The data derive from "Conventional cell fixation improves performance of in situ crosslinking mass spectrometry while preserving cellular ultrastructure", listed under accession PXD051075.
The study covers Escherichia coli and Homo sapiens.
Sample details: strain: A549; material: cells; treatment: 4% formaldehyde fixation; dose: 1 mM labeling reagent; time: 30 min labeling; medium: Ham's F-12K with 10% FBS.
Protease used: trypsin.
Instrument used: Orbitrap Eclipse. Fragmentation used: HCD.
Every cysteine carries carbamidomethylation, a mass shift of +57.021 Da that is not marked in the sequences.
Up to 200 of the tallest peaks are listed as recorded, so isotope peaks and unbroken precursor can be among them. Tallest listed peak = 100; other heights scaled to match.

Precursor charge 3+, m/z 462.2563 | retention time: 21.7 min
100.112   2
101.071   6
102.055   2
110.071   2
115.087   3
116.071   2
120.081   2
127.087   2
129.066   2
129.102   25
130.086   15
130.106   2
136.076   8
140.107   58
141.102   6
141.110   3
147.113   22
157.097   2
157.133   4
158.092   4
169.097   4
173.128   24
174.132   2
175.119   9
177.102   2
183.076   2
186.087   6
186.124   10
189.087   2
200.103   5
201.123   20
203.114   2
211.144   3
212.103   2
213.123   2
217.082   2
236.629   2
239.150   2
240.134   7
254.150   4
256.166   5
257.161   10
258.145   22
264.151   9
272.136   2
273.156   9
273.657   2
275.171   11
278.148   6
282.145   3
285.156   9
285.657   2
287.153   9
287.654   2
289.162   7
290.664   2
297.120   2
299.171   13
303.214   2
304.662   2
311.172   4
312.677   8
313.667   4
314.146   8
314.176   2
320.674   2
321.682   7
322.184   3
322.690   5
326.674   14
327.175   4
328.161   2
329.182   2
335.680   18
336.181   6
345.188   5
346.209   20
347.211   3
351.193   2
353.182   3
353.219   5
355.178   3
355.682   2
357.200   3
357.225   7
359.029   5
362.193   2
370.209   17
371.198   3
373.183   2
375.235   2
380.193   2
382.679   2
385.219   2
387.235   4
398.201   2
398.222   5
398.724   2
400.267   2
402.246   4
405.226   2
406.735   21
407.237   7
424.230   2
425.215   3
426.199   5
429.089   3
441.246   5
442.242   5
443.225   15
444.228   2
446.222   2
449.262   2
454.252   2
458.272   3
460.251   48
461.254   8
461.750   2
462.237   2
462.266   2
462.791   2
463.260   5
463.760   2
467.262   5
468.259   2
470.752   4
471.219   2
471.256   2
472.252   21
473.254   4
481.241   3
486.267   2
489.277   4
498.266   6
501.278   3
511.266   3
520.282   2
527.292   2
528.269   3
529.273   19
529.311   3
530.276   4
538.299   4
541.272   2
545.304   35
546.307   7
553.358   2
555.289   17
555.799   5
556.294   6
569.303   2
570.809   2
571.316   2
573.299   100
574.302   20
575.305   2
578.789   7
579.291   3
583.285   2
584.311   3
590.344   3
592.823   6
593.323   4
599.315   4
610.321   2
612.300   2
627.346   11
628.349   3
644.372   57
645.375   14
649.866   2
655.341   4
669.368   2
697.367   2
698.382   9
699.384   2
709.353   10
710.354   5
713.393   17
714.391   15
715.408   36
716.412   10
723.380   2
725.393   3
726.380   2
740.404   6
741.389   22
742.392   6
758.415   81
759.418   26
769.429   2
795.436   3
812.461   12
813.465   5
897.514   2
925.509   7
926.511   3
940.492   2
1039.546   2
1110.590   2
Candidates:
* SIRDTPAK[Propionyl]NAQK (90%)
Modifications: propionylation on K8
Explained intensity: 65%
Backbone bonds with an ion: 10 of 11
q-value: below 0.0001
Protein match: Nucleophosmin (NPM1, P06748)
Position in protein: 195-206
Fragment ions: 101.071 (immonium Q) | 129.102 (y1-H2O) | 130.086 (y1-NH3) | 130.106 (y1-H2O 13C) | 141.102 (int PA-CO) | 147.113 (y1) | 158.092 (int NA-CO) | 169.097 (int PA) | 173.128 (a2) | 174.132 (a2 13C) | 186.087 (int NA) | 189.087 (int DT-CO) | 200.103 (int AQ) | 201.123 (b2) | 217.082 (int DT) | 236.629 (b4 2+) | 256.166 (int AK[Propionyl]) | 257.161 (y2-H2O) | 258.145 (y2-NH3) | 272.136 (int RD) | 275.171 (y2) | 278.148 (b5-H2O 2+) | 287.153 (b5 2+) | 287.654 (b5 2+ 13C) | 299.171 (int K[Propionyl]N) | 314.146 (int NAQ) | 314.176 (y5-NH3 2+) | 322.690 (y5 2+) | 326.674 (b6-H2O 2+) | 327.175 (b6-H2O 2+ 13C) | 329.182 (y3-NH3) | 335.680 (b6 2+) | 336.181 (b6 2+ 13C) | 346.209 (y3) | 347.211 (y3 13C) | 353.219 (int PAK[Propionyl]) | 357.225 (b3) | 362.193 (b7-H2O 2+) | 370.209 (int AK[Propionyl]N) | 371.198 (b7 2+) | 373.183 (int RDT) | 385.219 (int IRD) | 398.222 (y7-NH3 2+) | 398.724 (y7-NH3 2+ 13C) | 406.735 (y7 2+) | 407.237 (y7 2+ 13C) | 441.246 (int AK[Propionyl]NA) | 442.242 (y4-H2O) | 443.225 (y4-NH3) | 444.228 (y4-NH3 13C) | 454.252 (b8-H2O 2+) | 460.251 (y4) | 461.254 (y4 13C) | 467.262 (int PAK[Propionyl]N) | 472.252 (b4) | 473.254 (b4 13C) | 486.267 (int IRDT) | 498.266 (int K[Propionyl]NAQ) | 520.282 (b9 2+) | 538.299 (int PAK[Propionyl]NA) | 545.304 (a5) | 546.307 (a5 13C) | 555.289 (b5-H2O) | 555.799 (b10 2+) | 556.294 (b5-H2O 13C) | 573.299 (b5) | 574.302 (b5 13C) | 575.305 (b5 13C2) | 584.311 (y10-NH3 2+) | 592.823 (y10 2+) | 593.323 (y10 2+ 13C) | 627.346 (y5-NH3) | 628.349 (y5-NH3 13C) | 644.372 (y5) | 645.375 (y5 13C) | 698.382 (y6-NH3) | 699.384 (y6-NH3 13C) | 713.393 (a7) | 714.391 (a7 13C) | 715.408 (y6) | 716.412 (y6 13C) | 723.380 (b7-H2O) | 741.389 (b7) | 742.392 (b7 13C) | 795.436 (y7-NH3) | 812.461 (y7) | 813.465 (y7 13C) | 897.514 (a8) | 925.509 (b8) | 926.511 (b8 13C) | 1039.546 (b9) | 1110.590 (b10)